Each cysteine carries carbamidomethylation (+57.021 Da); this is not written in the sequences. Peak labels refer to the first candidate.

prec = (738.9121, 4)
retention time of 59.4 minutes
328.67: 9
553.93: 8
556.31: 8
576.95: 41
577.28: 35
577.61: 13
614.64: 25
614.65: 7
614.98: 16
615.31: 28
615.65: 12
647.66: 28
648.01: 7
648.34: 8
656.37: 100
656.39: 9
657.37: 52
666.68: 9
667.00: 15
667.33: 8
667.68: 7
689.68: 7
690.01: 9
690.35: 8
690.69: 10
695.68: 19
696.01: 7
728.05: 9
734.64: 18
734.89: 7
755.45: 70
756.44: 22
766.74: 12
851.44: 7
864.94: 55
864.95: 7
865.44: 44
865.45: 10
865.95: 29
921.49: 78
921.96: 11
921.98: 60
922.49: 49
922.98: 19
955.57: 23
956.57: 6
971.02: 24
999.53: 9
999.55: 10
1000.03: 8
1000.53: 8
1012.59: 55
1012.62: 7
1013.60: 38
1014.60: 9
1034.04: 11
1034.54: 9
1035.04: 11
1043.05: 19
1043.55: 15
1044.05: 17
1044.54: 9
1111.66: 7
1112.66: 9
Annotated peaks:
656.37 → y6
921.49 → b16++
755.45 → y7
1012.59 → y10
864.94 → b15++
576.95 → b15+++
971.02 → b17++
955.57 → y9
756.44 → y7 iso1
1043.05 → b19++
734.64 → precursor-H2O++++
614.98 → b16+++
667.00 → b18+++
766.74 → b21+++
1034.04 → b19-H2O++
999.55 → b18++
328.67 → y6++
648.34 → y13++
556.31 → y11++
851.44 → y8-NH3
1111.66 → y11
956.57 → y9 iso1
Candidates:
1. MRVSEVFHARLSMLAIVGSIVPELLGK (fairly high)
PTMs: none; Chemical formula: C133H226N36O35S2; Precursor mass error: -8.8 ppm; Explained intensity: 47%; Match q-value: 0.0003

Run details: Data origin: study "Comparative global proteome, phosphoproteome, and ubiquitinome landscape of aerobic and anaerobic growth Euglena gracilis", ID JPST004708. The specimen is from Euglena gracilis. Sample details: strain: NIES-48; material: cells; treatment: aerobic; medium: nitrogen-free modified Cramer-Myers medium pH 3.5; extract: K-epsilon-GG ubiquitin remnant peptide enrichment; method: timsTOF HT, 60 min gradient, DDA. Enzyme: trypsin. Fragment tolerance: 0.5 m/z.